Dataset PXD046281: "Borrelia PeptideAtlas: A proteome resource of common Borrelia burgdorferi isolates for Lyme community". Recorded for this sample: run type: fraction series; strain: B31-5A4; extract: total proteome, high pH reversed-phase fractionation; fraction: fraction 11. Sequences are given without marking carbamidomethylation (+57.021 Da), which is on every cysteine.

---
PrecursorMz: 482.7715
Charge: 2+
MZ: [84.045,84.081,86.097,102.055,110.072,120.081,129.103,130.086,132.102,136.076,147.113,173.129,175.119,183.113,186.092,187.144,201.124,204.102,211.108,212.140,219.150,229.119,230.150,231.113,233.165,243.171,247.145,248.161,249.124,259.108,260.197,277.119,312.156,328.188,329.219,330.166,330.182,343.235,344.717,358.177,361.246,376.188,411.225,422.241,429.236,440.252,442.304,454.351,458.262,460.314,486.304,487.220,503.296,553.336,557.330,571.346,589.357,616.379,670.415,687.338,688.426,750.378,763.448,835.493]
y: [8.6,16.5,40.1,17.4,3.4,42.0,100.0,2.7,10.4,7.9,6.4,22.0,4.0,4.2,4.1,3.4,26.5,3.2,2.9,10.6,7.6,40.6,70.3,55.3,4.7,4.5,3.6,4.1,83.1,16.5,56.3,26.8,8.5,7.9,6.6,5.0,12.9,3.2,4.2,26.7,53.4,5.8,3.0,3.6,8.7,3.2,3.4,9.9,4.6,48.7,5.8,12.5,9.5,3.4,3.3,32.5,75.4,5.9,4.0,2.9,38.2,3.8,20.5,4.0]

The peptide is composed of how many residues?
The peptide is 8 residues long.

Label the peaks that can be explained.
y1 +K 147.113, y2 +L 260.197, y4 +IS 460.314, y6 +LD 688.426, y6^2 344.717, y7 +F 835.493, b2 +[Acetyl]-SF 277.119, y1-18 129.103, y1-17 130.086, y2-17 243.171, y3-18 329.219, y4-18 442.304, y5-18 557.330, y6-18 670.415, b2-18 259.108, b4-18 487.220, b6-18 687.338, a1 102.055, a2 249.124, FLD internal 376.188, LDIS internal 429.236, imm(K-17) 84.081, imm(L/I) 86.097, imm(F) 120.081

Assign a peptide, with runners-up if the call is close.
[Acetyl]-SFLDISLK
Estimated confidence: confident, 99%
Also possible: n/a

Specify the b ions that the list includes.
b2.